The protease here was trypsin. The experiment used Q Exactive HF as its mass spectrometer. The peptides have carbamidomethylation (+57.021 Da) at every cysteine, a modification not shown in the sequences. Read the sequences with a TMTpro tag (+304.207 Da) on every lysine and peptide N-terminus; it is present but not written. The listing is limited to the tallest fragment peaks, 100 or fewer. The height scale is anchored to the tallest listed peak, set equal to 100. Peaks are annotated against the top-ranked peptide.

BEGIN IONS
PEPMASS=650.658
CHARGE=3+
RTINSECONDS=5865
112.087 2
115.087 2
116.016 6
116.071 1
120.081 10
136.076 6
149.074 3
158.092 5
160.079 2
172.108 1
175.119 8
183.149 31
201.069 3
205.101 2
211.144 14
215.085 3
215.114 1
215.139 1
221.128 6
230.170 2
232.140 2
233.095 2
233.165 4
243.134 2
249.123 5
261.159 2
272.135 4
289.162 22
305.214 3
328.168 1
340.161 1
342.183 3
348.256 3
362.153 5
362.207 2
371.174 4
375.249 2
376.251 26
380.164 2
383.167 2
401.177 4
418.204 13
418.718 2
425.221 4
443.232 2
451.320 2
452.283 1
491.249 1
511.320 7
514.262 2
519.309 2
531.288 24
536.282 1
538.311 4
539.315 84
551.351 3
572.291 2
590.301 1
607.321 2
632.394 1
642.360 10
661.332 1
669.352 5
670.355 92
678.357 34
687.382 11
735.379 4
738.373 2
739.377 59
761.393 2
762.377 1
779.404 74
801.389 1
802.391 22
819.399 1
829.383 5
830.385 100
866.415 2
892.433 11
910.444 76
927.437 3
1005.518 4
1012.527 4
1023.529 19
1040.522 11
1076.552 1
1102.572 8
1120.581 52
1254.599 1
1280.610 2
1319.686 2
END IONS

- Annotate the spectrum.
  175.119 is y1, 232.140 is y2, 289.162 is y3, 418.204 is y4, 531.288 is y5, 678.357 is y6, 779.404 is y7, 910.444 is y8, 1023.529 is y9, 1120.581 is y10, 1280.610 is y11, 376.251 is b1, 539.315 is b2, 670.355 is b3, 830.385 is b4, 927.437 is b5, 1040.522 is b6, 158.092 is y1-NH3, 215.114 is y2-NH3, 272.135 is y3-NH3, 401.177 is y4-NH3, 514.262 is y5-NH3, 661.332 is y6-NH3, 761.393 is y7-H2O, 762.377 is y7-NH3, 892.433 is y8-H2O, 1005.518 is y9-H2O, 1102.572 is y10-H2O, 1254.599 is b8-H2O, 348.256 is a1, 511.320 is a2, 642.360 is a3, 802.391 is a4, 1012.527 is a6, 183.149 is int PL-CO, 205.101 is int MT-CO, 211.144 is int PL, 215.085 is int MT-H2O, 215.139 is int IE-CO, 221.128 is int TF-CO, 233.095 is int MT, 233.165 is int FI-CO, 243.134 is int IE, 249.123 is int TF, 261.159 is int FI, 342.183 is int PLM, 362.153 is int MTF-H2O, 362.207 is int TFI, 371.174 is int CPL, 380.164 is int MTF, 443.232 is int PLMT, 491.249 is int TFIE, 590.301 is int PLMTF, 112.087 is R-NH3 immonium, 120.081 is F immonium, 136.076 is Y immonium, 305.214 is cleaved tag

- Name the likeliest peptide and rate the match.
  AYMCPLMTFIEGGR
Confidence: 0.99
Not ruled out: none

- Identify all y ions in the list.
  y1, y2, y3, y4, y5, y6, y7, y8, y9, y10 and y11.

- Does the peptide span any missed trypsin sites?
  There are none.

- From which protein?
  SEC24 homolog C, COPII coat complex component (Sec24c, A0A0G2K626), residues 454 to 467.

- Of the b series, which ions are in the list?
  b1, b2, b3, b4, b5 and b6.